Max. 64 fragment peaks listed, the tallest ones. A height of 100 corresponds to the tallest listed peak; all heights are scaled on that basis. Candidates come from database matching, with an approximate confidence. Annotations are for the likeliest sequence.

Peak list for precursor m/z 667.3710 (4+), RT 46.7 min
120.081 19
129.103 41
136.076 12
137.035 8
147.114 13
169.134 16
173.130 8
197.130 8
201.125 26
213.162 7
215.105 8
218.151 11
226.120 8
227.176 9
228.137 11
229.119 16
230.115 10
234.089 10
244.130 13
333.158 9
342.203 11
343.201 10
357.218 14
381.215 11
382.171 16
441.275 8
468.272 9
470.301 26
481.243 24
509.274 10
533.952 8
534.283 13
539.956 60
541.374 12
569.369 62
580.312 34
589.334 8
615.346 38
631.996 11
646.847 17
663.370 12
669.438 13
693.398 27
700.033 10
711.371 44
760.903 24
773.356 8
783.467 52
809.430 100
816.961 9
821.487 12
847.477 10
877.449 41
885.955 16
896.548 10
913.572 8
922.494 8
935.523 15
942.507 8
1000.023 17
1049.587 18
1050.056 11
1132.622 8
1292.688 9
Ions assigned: 147.114 y1 | 218.151 y2 | 381.215 y3 | 509.274 y4 | 580.312 y5 | 693.398 y6 | 821.487 y7 | 935.523 y8 | 468.272 y8++ | 589.334 y10++ | 1292.688 y11 | 646.847 y11++ | 711.371 y12++ | 760.903 y13++ | 809.430 y14++ | 539.956 y14+++ | 885.955 y15++ | 942.507 y16++ | 1000.023 y17++ | 700.033 y18+++ | 244.130 b2 | 357.218 b3 | 470.301 b4 | 569.369 b5 | 783.467 b7 | 896.548 b8 | 129.103 y1-H2O | 201.125 y2-NH3 | 877.449 y15-NH3++ | 226.120 b2-H2O | 541.374 a5 | 169.134 internal-PV-CO | 197.130 internal-PV | 213.162 internal-LV | 215.105 internal-VD | 227.176 internal-IL | 228.137 internal-IN | 229.119 internal-DI | 342.203 internal-DIL | 382.171 internal-DLH(+15.99) | 441.275 internal-DILV | 481.243 internal-VDLH(+15.99) | 136.076 Imm-Y
Top hit: KDILVVDLH(+15.99)PVEDEINKLAQYAK
Reliability: good
PTMs: oxidation on H9
Calculated monoisotopic mass: 2665.4327 Da
Intensity explained: 78%
Stretches of unproven order: K1-D2, E14-I15

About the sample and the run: The study's record names Nitratidesulfovibrio vulgaris str. Hildenborough and Methanococcus maripaludis S2. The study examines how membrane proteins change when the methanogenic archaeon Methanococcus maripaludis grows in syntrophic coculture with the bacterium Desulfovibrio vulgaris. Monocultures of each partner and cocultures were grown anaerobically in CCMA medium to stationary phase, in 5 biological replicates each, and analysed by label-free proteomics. The sample: material: whole cells; medium: CCMA medium, anaerobic, 37 °C; time: stationary phase. Proteins were cut into peptides with trypsin. Instrument: Orbitrap Exploris 480, HCD.